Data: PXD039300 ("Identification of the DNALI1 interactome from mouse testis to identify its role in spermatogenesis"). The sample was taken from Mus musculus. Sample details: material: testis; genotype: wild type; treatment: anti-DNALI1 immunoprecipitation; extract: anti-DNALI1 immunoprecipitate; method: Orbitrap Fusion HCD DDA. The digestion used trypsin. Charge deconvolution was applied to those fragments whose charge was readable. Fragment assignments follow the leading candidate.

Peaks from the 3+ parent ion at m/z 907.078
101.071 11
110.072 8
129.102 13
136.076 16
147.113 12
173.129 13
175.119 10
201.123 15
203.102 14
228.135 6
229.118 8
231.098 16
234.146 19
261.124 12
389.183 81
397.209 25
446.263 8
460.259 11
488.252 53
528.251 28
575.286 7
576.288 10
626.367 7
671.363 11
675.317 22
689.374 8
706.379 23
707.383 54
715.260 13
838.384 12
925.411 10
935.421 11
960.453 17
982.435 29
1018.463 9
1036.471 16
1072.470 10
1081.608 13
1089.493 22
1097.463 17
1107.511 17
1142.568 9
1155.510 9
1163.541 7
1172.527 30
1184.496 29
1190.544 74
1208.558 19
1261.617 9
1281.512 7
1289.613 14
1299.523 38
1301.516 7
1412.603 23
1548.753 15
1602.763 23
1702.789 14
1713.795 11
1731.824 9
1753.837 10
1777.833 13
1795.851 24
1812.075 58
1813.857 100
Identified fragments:
mz,ion
147.113,y1
234.146,y2
397.209,y3
528.251,y4
675.317,y5
838.384,y6
925.411,y7
982.435,y8
1097.463,y9
1184.496,y10
1299.523,y11
1412.603,y12
231.098,b2
935.421,b7
1036.471,b8
1107.511,b9
1208.558,b10
129.102,y1-H2O
1281.512,y11-H2O
1172.527,y20-NH3^2
1018.463,b8-H2O
1089.493,b9-H2O
1190.544,b10-H2O
1289.613,b11-H2O
203.102,a2
173.129,TV-CO internal
201.123,TV internal
229.118,LD internal
101.071,Imm-Q
136.076,Imm-Y
Proposed peptides: {"TEQNYK[Carbamidomethyl]NTATVLDSDGSYFMYSK": "70%"}